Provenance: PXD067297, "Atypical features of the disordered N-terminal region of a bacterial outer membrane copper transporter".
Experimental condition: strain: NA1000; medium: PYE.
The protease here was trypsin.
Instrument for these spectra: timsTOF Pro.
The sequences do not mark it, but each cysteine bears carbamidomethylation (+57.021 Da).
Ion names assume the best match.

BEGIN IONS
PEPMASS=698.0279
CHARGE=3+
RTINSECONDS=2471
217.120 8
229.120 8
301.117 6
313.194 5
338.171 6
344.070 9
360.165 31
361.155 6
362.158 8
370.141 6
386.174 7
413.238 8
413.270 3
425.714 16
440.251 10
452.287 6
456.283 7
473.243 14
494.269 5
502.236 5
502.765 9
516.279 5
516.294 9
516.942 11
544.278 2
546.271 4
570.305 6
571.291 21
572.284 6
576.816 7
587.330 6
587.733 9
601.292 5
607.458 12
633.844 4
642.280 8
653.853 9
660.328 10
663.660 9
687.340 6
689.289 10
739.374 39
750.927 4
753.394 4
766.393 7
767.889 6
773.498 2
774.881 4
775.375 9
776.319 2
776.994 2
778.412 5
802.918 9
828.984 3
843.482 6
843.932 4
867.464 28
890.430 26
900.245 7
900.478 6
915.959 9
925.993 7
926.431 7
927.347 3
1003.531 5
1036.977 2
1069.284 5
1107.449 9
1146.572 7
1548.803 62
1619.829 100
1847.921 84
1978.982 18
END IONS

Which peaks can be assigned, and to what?
229.120 [internal-DL], 360.165 [b3], 473.243 [b4], 544.278 [b5], 653.853 [y11(2+)], 660.328 [y18(3+)], 739.374 [y13(2+)], 753.394 [y6], 766.393 [y14-NH3(2+)], 774.881 [y14(2+)], 890.430 [y7], 915.959 [y17-NH3(2+)], 1003.531 [y8], 1548.803 [y14], 1619.829 [y15], 1847.921 [y17], 1978.982 [y18]

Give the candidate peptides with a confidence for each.
1. LMDLAAGNGVFLHCLPAHR - 0.99